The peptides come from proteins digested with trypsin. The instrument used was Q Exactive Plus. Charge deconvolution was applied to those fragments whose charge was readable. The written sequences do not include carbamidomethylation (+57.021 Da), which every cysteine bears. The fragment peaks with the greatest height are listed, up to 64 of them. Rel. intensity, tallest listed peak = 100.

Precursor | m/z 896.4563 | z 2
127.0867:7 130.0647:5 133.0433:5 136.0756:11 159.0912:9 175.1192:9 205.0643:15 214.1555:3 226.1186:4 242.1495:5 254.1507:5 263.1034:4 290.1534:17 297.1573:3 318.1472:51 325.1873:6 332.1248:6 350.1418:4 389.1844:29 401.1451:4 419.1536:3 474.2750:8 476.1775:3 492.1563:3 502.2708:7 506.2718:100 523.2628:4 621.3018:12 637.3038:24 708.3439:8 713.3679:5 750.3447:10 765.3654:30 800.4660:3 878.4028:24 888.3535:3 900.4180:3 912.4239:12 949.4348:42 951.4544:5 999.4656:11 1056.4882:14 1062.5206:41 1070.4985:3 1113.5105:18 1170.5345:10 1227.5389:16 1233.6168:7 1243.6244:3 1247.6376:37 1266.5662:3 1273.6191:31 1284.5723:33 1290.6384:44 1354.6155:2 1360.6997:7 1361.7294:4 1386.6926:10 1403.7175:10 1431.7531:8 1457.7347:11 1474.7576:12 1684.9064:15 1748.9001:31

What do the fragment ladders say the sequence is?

The neutral mass calculated from the precursor m/z 896.4563 and charge 2+ is 1790.898 Da.

y ladder as read from the C-terminus, with water plus a proton (19.018) as the base:
y1 175.1192: +156.1014 = R
y(n) 506.2718: +331.1526 = an unresolved gap
y(n) 621.3018: +115.0300 = D
y(n) 750.3447: +129.0429 = E
y(n) 878.4028: +128.0581 = Q
y(n) 949.4348: +71.0320 = A
y(n) 1062.5206: +113.0858 = L/I
y(n) 1233.6168: +171.0962 = K(+43.01)
y(n) 1290.6384: +57.0216 = G
y(n) 1403.7175: +113.0791 = L/I
y(n) 1474.7576: +71.0401 = A
From: last y ion; to: whole peptide (MH+); difference: 317.15 = an unresolved gap

b series (read from the N-terminus; start 1.007, a proton):
b2 205.0643: +204.0570 = a gap that may be G + M(+15.99) (this step gives no order)
b3 318.1472: +113.0829 = L/I
b4 389.1844: +71.0372 = A
b5 502.2708: +113.0864 = L/I

From these steps alone: <204.0570>LALGK[Carbamyl]LAQED<331.1526>R. Mass does not tell L from I, so L stands for either.

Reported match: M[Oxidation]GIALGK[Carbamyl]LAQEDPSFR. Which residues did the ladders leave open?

M[Oxidation]G weighs 204.057, for the gap of 204.0570.
PSF weighs 331.153, for the gap of 331.1526.
Whole peptide: calculated 1790.899 Da, measured 1790.898.

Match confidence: fairly confident
Fragment assignments: 175.1192 is y1, 205.0643 is b2, 242.1495 is internal GIA, 254.1507 is b3-64, 290.1534 is a3, 318.1472 is b3, 325.1873 is b4-64, 389.1844 is b4, 474.2750 is a5, 502.2708 is b5, 506.2718 is y4, 621.3018 is y5, 637.3038 is y11-17^2, 713.3679 is b7-17, 750.3447 is y6, 878.4028 is y7, 949.4348 is y8, 1062.5206 is y9, 1233.6168 is y10, 1273.6191 is y11-17, 1290.6384 is y11, 1386.6926 is y12-17, 1403.7175 is y12, 1457.7347 is y13-17, 1474.7576 is y13